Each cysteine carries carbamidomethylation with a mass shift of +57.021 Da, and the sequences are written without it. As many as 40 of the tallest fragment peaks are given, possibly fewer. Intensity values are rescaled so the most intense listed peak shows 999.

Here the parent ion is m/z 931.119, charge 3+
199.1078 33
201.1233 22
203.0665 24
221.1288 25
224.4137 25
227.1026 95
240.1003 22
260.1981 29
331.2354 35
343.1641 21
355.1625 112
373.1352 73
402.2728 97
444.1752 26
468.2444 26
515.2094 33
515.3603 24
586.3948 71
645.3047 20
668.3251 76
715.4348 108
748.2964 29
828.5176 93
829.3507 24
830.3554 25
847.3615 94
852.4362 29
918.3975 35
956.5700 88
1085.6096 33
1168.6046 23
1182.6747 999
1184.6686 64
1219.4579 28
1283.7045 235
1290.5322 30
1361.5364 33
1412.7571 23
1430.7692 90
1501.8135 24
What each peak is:
  260.1981 y2+
  331.2354 y3+
  402.2728 y4+
  515.3603 y5+
  586.3948 y6+
  715.4348 y7+
  828.5176 y8+
  956.5700 y9+
  1085.6096 y10+
  1182.6747 y11+
  1283.7045 y12+
  1430.7692 y13+
  1501.8135 y14+
  203.0665 b2+
  748.2964 b7+
  847.3615 b8+
  918.3975 b9+
  1290.5322 b13+
  1412.7571 y13-H2O+
  829.3507 b8-H2O+
  199.1078 int TP
  227.1026 int PE
  355.1625 int PEQ
  373.1352 int AEGD
  468.2444 int PEQI
  668.3251 int PEQIEA
  830.3554 b8-H2O+ isotope
Assignment: SDSQGCLVAEGDAAFTPEQIEAIAALK (99%)
PTMs: only the fixed ones; Formula: C119H191N31O44S; Calculated mass: 2790.3382 Da; Matched intensity: 88%; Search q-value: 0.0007; Protein: Glutamate dehydrogenase (BJF96_g5908, A0A2J8CWT2); Protein's organism: Verticillium dahliae; Specificity: one end was not made by the enzyme; Stretches of unproven order: S1-D2, S3-L7, E10-A13, L26-K27

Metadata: Species sampled: Verticillium dahliae JR2. Sample conditions: strain: JR2; material: mycelium; medium: potato dextrose medium; time: 72 h growth; extract: GFP-Trap affinity pull-down. Proteins were subjected to digestion with trypsin. Note that the instrument was Q Exactive HF. Processing: isotope clusters collapsed and converted to charge 1; other peaks left as measured.